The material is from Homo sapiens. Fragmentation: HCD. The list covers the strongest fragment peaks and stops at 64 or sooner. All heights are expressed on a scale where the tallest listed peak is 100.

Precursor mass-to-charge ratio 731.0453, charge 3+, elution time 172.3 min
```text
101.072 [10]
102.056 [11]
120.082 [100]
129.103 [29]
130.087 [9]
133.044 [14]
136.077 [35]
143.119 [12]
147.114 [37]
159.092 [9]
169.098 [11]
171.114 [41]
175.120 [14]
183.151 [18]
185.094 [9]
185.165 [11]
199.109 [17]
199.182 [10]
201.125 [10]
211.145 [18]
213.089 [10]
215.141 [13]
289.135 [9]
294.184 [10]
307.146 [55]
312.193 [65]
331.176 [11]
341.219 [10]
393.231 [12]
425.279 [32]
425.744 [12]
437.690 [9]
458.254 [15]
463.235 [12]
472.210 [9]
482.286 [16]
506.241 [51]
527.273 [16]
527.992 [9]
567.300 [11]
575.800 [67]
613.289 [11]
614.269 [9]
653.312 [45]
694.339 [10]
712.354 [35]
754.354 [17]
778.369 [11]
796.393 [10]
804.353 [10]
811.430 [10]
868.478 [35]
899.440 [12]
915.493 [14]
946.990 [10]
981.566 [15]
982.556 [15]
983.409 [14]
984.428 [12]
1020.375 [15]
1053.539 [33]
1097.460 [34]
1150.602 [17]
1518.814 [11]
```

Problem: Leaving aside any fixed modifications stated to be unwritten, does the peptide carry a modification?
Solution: Reportable modification: yes; carbamidomethylation on C19.

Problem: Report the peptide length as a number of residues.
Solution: A total of 20 residues.

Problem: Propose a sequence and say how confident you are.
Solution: {"TPLLPSTTGLLNDNTFAQC[+57.0215]K": 0.99}

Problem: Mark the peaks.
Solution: 101.07 = imm. Q, 120.08 = imm. F, 129.10 = y1-H2O, 130.09 = y1-NH3, 133.04 = imm. C(cam), 147.11 = y1, 171.11 = a2, 183.15 = internal PL-CO, 185.09 = internal PS, 199.11 = b2, 211.15 = internal PL, 289.14 = y2-H2O, 294.18 = b3-H2O, 307.15 = y2, 312.19 = b3, 341.22 = internal LLN, 425.28 = b4, 506.24 = y4, 653.31 = y5, 754.35 = y6, 868.48 = b9, 981.57 = b10, 1097.46 = y9